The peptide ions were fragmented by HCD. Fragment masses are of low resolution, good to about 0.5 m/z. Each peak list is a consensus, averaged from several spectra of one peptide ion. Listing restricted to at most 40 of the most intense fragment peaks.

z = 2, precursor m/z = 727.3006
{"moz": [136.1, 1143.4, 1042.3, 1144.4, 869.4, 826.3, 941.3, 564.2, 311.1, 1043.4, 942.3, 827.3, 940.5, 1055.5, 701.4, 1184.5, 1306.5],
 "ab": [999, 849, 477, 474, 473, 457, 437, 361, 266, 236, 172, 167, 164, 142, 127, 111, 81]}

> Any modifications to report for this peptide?
None.

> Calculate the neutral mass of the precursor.
(m/z − 1.00728) × 2 = 1452.587 Da.

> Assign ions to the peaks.
* 136.1 = Imm-Y
* 311.1 = b2
* 564.2 = y4
* 826.3 = y6
* 827.3 = y6 13C
* 941.3 = y7
* 942.3 = y7 13C
* 1042.3 = y8
* 1043.4 = y8 13C
* 1143.4 = y9
* 1144.4 = y9 13C
* 1306.5 = y10

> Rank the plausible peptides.
FYTTDFDEMER
Confidence in the match: confident

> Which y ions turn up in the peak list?
y4, y6, y7, y8, y9 and y10.

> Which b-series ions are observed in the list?
b2.

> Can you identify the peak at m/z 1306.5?
m/z 1306.5 is due to y10, that is, the last 10 residues (YTTDFDEMER), charge 1+.